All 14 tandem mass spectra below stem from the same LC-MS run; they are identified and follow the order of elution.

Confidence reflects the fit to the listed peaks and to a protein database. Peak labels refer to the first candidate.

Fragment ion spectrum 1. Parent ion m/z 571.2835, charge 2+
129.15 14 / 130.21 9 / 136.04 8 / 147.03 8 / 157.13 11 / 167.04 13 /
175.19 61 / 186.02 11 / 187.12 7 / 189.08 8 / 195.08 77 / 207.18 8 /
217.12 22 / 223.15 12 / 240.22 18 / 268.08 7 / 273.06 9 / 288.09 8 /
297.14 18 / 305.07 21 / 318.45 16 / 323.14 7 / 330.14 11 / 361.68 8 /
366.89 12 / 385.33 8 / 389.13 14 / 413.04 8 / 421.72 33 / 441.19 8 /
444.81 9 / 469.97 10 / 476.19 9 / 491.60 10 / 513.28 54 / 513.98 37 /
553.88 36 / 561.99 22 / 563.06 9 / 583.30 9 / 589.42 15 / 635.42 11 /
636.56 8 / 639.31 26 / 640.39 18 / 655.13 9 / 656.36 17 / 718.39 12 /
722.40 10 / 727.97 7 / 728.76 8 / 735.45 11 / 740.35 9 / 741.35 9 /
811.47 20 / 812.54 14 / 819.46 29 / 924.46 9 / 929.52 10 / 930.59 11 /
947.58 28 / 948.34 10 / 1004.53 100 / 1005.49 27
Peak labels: 175.19: y_1, 389.13: y_3, 476.19: y_4, 589.42: y_5, 718.39: y_6, 819.46: y_7, 947.58: y_8, 1004.53: y_9, 195.08: b_2, 323.14: b_3, 157.13: y_1-H2O, 929.52: y_8-H2O, 305.07: b_3-H2O, 735.45: b_7-H2O, 167.04: a_2, 1005.49: y_9 isotope
Hits:
1) HGQTELSVDR [0.99]
Mods: none
Elemental formula: C46H76N16O18
Intensity explained: 40%
Backbone bonds with an ion: 8 of 9
Organism: Mycolicibacterium smegmatis

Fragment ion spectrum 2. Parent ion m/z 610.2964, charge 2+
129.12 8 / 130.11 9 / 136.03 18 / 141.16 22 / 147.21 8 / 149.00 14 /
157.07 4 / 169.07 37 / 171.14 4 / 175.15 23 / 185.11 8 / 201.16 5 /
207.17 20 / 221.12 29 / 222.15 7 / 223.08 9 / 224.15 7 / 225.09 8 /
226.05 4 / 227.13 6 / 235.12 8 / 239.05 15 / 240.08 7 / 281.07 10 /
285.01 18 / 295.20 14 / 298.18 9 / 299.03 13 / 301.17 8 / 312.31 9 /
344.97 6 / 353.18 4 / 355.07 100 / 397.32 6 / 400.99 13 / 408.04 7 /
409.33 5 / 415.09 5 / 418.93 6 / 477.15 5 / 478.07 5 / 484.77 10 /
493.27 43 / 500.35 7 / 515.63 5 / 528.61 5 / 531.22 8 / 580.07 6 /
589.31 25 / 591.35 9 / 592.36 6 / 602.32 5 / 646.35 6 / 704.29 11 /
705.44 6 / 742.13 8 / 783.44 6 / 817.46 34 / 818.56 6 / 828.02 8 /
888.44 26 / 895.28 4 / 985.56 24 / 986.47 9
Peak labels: 175.15: y_1, 312.31: y_2, 589.31: y_4, 704.29: y_5, 817.46: y_6, 409.33: y_6++, 888.44: y_7, 985.56: y_8, 493.27: y_8++, 235.12: b_2, 157.07: y_1-H2O, 295.20: y_2-NH3, 207.17: a_2, 705.44: y_5 isotope, 818.56: y_6 isotope, 986.47: y_8 isotope
Hits:
1) YAPALDNYHR [0.99]
Mods: none
Elemental formula: C55H78N16O16
Intensity explained: 33%
Backbone bonds with an ion: 7 of 9
Organism: Mycolicibacterium smegmatis

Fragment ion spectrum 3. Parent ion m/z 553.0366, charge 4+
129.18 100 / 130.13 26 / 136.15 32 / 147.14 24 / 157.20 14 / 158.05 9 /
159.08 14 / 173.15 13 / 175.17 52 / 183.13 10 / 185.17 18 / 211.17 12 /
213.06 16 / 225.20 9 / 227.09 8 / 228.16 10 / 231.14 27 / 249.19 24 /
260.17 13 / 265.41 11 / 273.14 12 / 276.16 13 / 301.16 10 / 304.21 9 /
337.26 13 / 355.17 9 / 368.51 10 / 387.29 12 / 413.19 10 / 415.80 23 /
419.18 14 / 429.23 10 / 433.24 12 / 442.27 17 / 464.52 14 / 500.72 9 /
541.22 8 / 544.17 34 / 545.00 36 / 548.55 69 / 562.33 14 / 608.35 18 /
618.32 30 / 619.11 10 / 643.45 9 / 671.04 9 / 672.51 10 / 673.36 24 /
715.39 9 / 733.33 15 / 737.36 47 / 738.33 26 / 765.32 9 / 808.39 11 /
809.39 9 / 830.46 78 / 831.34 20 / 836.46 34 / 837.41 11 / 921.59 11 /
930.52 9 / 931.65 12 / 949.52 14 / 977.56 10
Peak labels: 147.14: y_1, 260.17: y_2, 429.23: b_3, 673.36: b_5, 337.26: b_5++, 129.18: y_1-H2O, 541.22: b_4-NH3, 136.15: imm. Y
Hits:
1) KHYEDPSAADPRPSAVEVIK [0.90]
Mods: none
Elemental formula: C97H153N27O32
Intensity explained: 18%
Backbone bonds with an ion: 4 of 19
Organism: Mycolicibacterium smegmatis

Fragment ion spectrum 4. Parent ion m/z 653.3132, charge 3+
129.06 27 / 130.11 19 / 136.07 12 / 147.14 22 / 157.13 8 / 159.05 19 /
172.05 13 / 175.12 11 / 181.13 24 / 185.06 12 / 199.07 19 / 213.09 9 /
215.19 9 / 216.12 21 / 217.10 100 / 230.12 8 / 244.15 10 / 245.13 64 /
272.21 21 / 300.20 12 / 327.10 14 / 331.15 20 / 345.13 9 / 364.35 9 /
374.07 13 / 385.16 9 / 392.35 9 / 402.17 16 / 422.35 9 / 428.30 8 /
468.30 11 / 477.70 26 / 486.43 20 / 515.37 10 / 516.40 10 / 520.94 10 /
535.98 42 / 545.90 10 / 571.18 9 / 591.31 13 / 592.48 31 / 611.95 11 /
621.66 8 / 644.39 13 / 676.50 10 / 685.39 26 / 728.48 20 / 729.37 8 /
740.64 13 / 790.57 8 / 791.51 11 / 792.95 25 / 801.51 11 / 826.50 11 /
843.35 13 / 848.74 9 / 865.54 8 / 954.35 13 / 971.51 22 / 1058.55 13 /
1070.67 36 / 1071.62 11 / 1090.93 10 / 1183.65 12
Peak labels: 147.14: y_1, 591.31: y_5, 728.48: y_6, 843.35: y_7, 422.35: y_7++, 971.51: y_8, 1070.67: y_9, 535.98: y_9++, 1183.65: y_10, 592.48: y_10++, 685.39: y_11++, 792.95: y_13++, 245.13: b_2, 374.07: b_3, 217.10: a_2, 159.05: imm. W, 729.37: y_6 isotope, 1071.62: y_9 isotope
Hits:
1) DEESQWLVQDHSQTKK [0.99]
Mods: none
Elemental formula: C83H128N24O31
Intensity explained: 45%
Backbone bonds with an ion: 10 of 15

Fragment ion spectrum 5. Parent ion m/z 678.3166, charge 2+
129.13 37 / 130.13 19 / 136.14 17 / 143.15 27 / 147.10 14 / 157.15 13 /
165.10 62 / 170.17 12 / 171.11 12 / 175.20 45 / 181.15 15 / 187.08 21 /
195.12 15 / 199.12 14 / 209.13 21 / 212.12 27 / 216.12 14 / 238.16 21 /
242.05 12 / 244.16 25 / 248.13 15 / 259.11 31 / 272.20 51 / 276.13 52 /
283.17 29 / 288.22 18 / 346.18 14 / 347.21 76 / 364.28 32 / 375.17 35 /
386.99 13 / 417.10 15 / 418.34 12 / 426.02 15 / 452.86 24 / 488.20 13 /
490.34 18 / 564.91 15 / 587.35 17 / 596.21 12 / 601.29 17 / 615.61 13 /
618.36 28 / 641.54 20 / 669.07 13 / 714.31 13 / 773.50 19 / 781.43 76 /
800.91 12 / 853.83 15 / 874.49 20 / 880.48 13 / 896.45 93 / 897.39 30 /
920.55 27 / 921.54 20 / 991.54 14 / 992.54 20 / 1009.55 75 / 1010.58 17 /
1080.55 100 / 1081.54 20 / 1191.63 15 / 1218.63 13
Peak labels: 175.20: y_1, 288.22: y_2, 375.17: y_3, 490.34: y_4, 618.36: y_5, 781.43: y_6, 896.45: y_7, 1009.55: y_8, 1080.55: y_9, 276.13: b_2, 347.21: b_3, 157.15: y_1-H2O, 601.29: y_5-NH3, 991.54: y_8-H2O, 992.54: y_8-NH3, 1191.63: y_10-NH3, 259.11: b_2-NH3, 248.13: a_2, 136.14: imm. Y, 897.39: y_7 isotope, 1010.58: y_8 isotope, 1081.54: y_9 isotope
Hits:
1) M(+15.99)QAIDYQDSLR [0.99]
Mods: oxidation on M1
Elemental formula: C56H90N16O21S
Intensity explained: 50%
Backbone bonds with an ion: 9 of 10

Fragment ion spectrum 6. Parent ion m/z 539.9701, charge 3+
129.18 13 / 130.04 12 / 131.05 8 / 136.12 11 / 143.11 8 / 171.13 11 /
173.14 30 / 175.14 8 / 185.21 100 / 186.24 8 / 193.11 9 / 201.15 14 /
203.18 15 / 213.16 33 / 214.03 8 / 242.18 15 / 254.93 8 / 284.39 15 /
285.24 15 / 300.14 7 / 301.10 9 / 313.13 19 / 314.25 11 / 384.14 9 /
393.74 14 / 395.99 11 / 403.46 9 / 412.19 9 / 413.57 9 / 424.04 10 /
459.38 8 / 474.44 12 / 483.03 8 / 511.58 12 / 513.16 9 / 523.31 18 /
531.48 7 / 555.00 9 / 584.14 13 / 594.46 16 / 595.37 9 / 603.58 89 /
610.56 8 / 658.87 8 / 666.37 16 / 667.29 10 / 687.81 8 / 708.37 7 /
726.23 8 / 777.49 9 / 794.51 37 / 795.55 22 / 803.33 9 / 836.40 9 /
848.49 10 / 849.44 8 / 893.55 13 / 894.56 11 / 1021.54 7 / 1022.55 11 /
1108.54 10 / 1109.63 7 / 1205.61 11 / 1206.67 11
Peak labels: 523.31: y_4, 594.46: y_5, 794.51: y_7, 893.55: y_8, 483.03: y_9++, 1021.54: y_10, 511.58: y_10++, 1108.54: y_11, 555.00: y_11++, 1205.61: y_12, 603.58: y_12++, 213.16: b_2, 284.39: b_3, 513.16: b_11++, 129.18: y_1-H2O, 777.49: y_7-NH3, 185.21: a_2, 136.12: imm. Y, 795.55: y_7 isotope, 1109.63: y_11 isotope
Hits:
1) LVAEPSGAVSLAGYRK [0.99]
Mods: none
Elemental formula: C72H120N20O22
Intensity explained: 49%
Backbone bonds with an ion: 10 of 15

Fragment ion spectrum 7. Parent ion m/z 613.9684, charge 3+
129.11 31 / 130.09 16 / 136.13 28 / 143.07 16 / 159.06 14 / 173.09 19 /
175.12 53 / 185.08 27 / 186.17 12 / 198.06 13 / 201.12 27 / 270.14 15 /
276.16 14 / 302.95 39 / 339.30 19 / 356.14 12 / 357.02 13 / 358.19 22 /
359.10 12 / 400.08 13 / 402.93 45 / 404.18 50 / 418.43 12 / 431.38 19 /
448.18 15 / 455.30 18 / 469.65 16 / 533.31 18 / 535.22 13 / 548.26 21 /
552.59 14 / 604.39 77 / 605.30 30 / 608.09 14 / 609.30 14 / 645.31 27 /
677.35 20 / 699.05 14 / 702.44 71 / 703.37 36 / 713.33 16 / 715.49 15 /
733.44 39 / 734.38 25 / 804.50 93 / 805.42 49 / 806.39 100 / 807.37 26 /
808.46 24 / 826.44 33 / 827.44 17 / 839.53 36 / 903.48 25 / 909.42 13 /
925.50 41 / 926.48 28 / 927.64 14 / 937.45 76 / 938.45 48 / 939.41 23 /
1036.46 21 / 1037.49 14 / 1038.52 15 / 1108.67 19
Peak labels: 175.12: y_1, 276.16: y_2, 533.31: y_4, 604.39: y_5, 302.95: y_5++, 733.44: y_6, 804.50: y_7, 402.93: y_7++, 903.48: y_8, 548.26: b_4, 677.35: b_5, 339.30: b_5++, 937.45: b_7, 1036.46: b_8, 645.31: b_11-H2O++, 201.12: a_2, 404.18: y_3 or b_6++, 806.39: b_6 or y_13++, 608.09: prec-H2O+++, 136.13: imm. Y, 605.30: y_5 isotope, 805.42: y_7 isotope, 938.45: b_7 isotope, 1037.49: b_8 isotope
Hits:
1) LDRYEEMVAEAEKTR [0.99]
Mods: none
Elemental formula: C77H126N22O28S
Intensity explained: 54%
Backbone bonds with an ion: 9 of 14
Organism: Mycolicibacterium smegmatis

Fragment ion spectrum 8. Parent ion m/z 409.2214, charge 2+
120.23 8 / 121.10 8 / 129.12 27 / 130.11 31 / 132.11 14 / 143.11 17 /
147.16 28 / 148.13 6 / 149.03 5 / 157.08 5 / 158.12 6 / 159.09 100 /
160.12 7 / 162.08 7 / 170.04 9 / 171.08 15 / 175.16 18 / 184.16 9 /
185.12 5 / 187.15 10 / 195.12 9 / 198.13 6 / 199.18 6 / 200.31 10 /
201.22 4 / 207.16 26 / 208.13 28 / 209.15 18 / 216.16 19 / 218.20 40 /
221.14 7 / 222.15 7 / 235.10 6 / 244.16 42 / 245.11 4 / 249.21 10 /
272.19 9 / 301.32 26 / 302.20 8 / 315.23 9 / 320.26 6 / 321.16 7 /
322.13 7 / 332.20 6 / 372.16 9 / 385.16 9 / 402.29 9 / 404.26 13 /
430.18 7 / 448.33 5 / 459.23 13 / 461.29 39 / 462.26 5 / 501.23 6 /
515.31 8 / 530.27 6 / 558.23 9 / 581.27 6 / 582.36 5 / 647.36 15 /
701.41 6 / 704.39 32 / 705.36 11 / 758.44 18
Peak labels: 147.16: y_1, 218.20: y_2, 404.26: y_3, 461.29: y_4, 647.36: y_5, 704.39: y_6, 171.08: b_2, 129.12: y_1-H2O, 130.11: y_1-NH3, 143.11: a_2, 159.09: imm. W, 462.26: y_4 isotope, 705.36: y_6 isotope
Hits:
1) LGWGWAK [0.99]
Mods: none
Elemental formula: C41H56N10O8
Intensity explained: 42%
Backbone bonds with an ion: 6 of 6
Organism: Mycolicibacterium smegmatis

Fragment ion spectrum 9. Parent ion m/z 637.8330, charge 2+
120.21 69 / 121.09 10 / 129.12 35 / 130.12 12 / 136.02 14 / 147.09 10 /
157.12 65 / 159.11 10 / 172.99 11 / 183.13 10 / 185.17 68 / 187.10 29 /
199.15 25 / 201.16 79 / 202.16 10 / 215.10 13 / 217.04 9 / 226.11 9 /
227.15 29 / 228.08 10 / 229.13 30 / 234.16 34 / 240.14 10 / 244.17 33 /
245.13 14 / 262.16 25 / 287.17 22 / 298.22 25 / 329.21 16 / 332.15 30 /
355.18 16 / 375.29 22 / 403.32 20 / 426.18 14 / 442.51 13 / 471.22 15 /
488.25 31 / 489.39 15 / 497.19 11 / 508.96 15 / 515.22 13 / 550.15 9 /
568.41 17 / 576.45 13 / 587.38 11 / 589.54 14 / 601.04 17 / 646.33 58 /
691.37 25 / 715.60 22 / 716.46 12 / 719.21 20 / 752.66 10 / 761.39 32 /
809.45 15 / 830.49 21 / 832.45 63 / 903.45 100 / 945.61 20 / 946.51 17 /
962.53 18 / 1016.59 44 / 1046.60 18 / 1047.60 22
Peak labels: 488.25: y_4, 587.38: y_5, 715.60: y_6, 830.49: y_7, 945.61: y_8, 1046.60: y_9, 229.13: b_2, 157.12: y_1-H2O, 471.22: y_4-NH3, 201.16: a_2, 716.46: y_6 isotope
Hits:
1) DLTDDQVTVLR [0.90]
Mods: none
Elemental formula: C53H91N15O21
Intensity explained: 21%
Backbone bonds with an ion: 6 of 10
Organism: Mycolicibacterium smegmatis

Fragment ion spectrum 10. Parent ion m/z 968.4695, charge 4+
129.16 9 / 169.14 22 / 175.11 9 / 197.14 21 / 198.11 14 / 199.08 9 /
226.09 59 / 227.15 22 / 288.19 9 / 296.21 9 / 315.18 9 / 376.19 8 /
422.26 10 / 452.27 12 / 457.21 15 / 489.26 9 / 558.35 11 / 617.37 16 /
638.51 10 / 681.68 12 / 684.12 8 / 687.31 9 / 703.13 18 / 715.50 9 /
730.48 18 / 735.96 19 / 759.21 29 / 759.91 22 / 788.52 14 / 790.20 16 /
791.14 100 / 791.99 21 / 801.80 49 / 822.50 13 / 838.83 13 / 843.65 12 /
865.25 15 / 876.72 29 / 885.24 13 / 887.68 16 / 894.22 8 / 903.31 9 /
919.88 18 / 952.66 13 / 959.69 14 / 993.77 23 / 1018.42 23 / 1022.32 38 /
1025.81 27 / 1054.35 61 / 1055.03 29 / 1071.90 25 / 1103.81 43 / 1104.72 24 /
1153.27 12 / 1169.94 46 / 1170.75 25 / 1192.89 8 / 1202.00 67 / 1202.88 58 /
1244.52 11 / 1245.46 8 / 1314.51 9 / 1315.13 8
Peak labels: 175.11: y_1, 617.37: y_7, 730.48: y_8, 843.65: y_9, 422.26: y_9++, 791.14: y_15++, 1025.81: y_20++, 684.12: y_20+++, 1054.35: y_21++, 1103.81: y_22++, 1153.27: y_23++, 1202.00: y_24++, 801.80: y_24+++, 1314.51: y_26++, 876.72: y_26+++, 457.21: b_5, 687.31: b_7, 903.31: b_9, 1018.42: b_10, 1244.52: b_12, 558.35: a_6 or b_11++, 1245.46: b_12 isotope
Hits:
1) AAADQETDTDPEPQPVVGPDAADHRPTVM(+15.99)LLGGGALSR [0.90]
Mods: oxidation on M29
Elemental formula: C162H260N48O60S
Intensity explained: 41%
Backbone bonds with an ion: 15 of 37
Organism: Mycolicibacterium smegmatis

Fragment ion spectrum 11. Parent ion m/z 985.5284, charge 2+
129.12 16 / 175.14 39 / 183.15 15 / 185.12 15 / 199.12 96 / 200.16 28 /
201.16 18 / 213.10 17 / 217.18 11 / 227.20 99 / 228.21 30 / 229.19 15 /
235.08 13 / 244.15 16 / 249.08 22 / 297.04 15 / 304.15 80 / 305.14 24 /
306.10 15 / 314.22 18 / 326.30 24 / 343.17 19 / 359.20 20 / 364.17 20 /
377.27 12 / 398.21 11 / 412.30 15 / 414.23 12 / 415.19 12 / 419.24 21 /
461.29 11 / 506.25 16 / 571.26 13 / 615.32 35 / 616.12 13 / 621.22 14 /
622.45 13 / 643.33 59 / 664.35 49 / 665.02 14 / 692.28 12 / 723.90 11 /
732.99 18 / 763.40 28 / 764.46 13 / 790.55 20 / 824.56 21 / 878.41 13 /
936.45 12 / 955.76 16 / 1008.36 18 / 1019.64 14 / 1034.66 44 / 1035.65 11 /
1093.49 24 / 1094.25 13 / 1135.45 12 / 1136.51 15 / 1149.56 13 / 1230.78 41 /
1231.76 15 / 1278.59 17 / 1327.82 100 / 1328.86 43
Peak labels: 175.14: y_1, 571.26: y_5, 824.56: y_8, 1034.66: y_10, 1230.78: y_12, 1327.82: y_13, 664.35: y_13++, 732.99: y_14++, 377.27: b_4, 506.25: b_5, 643.33: b_6, 936.45: b_9, 615.32: a_6, 359.20: b_4-H2O or y_3, 1035.65: y_10 isotope, 1231.76: y_12 isotope, 1328.86: y_13 isotope
Hits:
1) AAYAEHPPVPLPGVPDAIR [0.99]
Mods: none
Elemental formula: C91H140N24O25
Intensity explained: 35%
Backbone bonds with an ion: 8 of 18

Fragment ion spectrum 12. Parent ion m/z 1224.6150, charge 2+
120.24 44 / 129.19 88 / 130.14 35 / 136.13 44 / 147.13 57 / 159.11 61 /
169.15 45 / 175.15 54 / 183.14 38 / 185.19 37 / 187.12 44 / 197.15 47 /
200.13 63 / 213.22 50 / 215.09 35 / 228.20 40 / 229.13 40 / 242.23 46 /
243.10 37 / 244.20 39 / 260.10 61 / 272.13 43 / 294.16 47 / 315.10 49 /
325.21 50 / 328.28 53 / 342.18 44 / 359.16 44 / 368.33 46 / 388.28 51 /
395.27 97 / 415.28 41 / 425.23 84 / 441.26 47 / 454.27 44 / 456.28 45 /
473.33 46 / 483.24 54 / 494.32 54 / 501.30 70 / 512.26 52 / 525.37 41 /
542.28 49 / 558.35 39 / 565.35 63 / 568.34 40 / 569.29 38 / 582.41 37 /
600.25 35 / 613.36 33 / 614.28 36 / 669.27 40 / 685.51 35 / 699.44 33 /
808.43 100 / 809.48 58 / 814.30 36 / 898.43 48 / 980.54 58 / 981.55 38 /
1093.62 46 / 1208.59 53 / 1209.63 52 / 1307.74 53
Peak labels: 147.13: y_1, 294.16: y_2, 395.27: y_3, 494.32: y_4, 565.35: y_5, 808.43: y_7, 980.54: y_9, 1093.62: y_10, 1208.59: y_11, 1307.74: y_12, 129.19: b_2, 260.10: b_3, 501.30: b_6, 614.28: b_7, 483.24: b_6-H2O, 120.24: imm. F, 159.11: imm. W, 809.48: y_7 isotope, 981.55: y_9 isotope
Hits:
1) AGMLAGIGENAGVVDIGDGWAVTFK [0.99]
Mods: none
Elemental formula: C109H170N28O34S
Intensity explained: 36%
Backbone bonds with an ion: 14 of 24
Organism: Mycolicibacterium smegmatis

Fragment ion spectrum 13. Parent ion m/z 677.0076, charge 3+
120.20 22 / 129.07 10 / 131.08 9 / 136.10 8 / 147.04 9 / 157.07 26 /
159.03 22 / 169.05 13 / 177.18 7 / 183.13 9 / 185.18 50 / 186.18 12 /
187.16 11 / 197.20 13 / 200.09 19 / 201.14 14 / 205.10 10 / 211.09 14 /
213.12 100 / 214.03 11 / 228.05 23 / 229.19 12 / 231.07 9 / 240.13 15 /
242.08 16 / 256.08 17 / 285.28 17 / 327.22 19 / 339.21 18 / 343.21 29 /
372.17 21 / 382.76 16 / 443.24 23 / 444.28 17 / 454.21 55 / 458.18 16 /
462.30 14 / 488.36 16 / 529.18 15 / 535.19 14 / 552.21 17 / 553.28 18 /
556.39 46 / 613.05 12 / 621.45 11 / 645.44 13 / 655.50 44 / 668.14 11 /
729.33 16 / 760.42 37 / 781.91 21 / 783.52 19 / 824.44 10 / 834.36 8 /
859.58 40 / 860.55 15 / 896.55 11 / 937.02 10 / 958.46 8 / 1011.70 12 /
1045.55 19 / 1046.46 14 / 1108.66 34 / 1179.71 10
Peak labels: 645.44: y_5, 760.42: y_6, 859.58: y_7, 1045.55: y_9, 185.18: b_2, 256.08: b_3, 327.22: b_4, 157.07: a_2 or y_1-H2O, 958.46: y_8 or y_19++, 860.55: y_7 isotope, 1046.46: y_9 isotope
Hits:
1) LAAAADDDAVASVVDELIDR [0.90]
Mods: none
Elemental formula: C85H141N23O34
Intensity explained: 21%
Backbone bonds with an ion: 7 of 19
Organism: Mycolicibacterium smegmatis

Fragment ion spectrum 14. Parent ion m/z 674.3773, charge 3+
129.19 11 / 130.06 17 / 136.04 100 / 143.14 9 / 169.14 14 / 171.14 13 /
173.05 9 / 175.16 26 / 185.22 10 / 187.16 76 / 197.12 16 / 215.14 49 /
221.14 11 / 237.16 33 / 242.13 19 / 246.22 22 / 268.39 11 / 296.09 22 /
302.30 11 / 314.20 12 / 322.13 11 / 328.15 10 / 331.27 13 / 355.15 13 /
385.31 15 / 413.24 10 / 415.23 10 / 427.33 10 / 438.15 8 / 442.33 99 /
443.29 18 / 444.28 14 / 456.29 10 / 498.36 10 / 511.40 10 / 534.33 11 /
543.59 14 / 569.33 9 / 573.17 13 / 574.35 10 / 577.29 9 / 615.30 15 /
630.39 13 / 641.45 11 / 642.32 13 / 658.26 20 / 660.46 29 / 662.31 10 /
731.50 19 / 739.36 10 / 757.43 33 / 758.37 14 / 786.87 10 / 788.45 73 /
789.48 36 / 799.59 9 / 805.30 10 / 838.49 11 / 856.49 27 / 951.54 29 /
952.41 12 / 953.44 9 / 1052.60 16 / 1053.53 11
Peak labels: 246.22: y_2, 442.33: y_4, 660.46: y_6, 731.50: y_7, 788.45: y_8, 951.54: y_9, 1052.60: y_10, 215.14: b_2, 456.29: b_4, 757.43: b_7, 856.49: b_8, 197.12: b_2-H2O, 569.33: b_5-H2O, 187.16: a_2, 630.39: a_6, 838.49: b_8-H2O or y_16-H2O++, 136.04: imm. Y, 443.29: y_4 isotope, 758.37: b_7 isotope, 789.48: y_8 isotope, 952.41: y_9 isotope, 1053.53: y_10 isotope
Hits:
1) TLLQMAVVLTYGASMPVVK [0.99]
Mods: none
Elemental formula: C92H157N21O25S2
Intensity explained: 58%
Backbone bonds with an ion: 11 of 18
Organism: Mycolicibacterium smegmatis

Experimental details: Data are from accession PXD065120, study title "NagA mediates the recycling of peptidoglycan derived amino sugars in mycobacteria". The sample originates from Mycolicibacterium smegmatis. Experimental condition: material: whole cells; medium: Middlebrook 7H9; time: mid-exponential phase (OD600 0.8); genotype: wild type. Enzyme: trypsin. The measurements were made on Orbitrap Fusion. MS2 resolution: low (0.5 m/z tolerance).